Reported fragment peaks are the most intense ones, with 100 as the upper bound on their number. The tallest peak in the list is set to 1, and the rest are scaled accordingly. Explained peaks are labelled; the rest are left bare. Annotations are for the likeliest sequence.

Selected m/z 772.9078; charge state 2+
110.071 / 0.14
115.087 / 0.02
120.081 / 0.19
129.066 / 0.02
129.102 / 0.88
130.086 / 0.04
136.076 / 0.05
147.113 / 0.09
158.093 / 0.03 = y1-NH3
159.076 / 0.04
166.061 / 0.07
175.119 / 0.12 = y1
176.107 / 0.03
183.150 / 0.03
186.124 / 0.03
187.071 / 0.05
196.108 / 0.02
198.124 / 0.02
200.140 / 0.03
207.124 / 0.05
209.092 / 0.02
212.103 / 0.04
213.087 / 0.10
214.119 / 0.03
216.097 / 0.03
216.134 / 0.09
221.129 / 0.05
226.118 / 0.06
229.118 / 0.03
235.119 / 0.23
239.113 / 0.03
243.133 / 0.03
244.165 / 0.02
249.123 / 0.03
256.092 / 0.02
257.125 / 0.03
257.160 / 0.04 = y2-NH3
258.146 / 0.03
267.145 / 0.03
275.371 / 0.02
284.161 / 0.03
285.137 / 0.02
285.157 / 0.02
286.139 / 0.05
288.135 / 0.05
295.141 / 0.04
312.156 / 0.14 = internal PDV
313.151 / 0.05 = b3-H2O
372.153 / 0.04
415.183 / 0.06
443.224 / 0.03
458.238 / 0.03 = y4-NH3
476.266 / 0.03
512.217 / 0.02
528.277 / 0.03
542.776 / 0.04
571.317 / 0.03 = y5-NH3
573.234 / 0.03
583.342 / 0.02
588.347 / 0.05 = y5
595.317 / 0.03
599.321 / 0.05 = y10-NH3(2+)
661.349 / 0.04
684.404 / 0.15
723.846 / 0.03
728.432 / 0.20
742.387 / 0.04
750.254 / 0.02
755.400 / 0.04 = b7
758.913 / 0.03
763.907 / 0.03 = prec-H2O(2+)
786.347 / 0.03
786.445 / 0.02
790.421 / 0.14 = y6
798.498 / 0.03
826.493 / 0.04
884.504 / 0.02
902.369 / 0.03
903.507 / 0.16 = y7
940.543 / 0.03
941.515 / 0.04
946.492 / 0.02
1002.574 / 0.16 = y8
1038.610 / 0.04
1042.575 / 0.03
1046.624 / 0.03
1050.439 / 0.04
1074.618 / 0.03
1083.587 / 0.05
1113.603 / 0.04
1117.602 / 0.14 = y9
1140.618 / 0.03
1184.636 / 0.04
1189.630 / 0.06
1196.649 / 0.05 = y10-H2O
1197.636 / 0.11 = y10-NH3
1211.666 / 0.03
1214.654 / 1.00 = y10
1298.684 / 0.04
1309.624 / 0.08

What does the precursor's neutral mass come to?
A neutral mass of 1543.801 Da follows from (m/z − 1.00728) × 2.

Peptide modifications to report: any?
Yes, specifically oxidation on W8.

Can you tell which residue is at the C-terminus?
R, that is, arginine.

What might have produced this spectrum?
DSKPDVIW[Oxidation]LNSVR
Probability: 0.99

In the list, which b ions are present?
b7.